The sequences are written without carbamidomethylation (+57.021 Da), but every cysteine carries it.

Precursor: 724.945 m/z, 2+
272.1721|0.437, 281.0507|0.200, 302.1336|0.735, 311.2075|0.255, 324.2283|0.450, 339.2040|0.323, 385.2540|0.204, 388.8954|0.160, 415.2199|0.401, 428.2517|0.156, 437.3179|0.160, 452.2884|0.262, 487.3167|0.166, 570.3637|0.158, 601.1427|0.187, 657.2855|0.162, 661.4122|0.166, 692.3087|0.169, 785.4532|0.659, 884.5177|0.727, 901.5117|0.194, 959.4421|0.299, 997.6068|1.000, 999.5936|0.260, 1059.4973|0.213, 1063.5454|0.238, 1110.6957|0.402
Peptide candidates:
1) GAPLLLVTDLALPR (90%)
Modified residues: none | Formula: C67H117N17O18 | Calculated monoisotopic mass: 1447.8762 Da | Explained intensity: 54% | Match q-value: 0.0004 | Protein match: Response regulator (MXAN_4257, Q1D4J1) | Position in protein: 46-59 | Protein's organism: Myxococcus xanthus | Precursor neutral mass: 1447.875 Da
Fragment annotation: 997.6068 -> y9 | 884.5177 -> y8 | 785.4532 -> y7 | 324.2283 -> internal PLL | 272.1721 -> y2 | 1110.6957 -> y10 | 339.2040 -> b4 | 452.2884 -> b5 | 311.2075 -> a4 | 385.2540 -> y3

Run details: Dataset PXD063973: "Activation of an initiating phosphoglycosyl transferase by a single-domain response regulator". The sample originates from Myxococcus xanthus DK 1622. Conditions of this sample: strain: DK1622 background; material: cells. For digestion, trypsin was used. How were the spectra acquired? On Orbitrap Exploris 480, using HCD.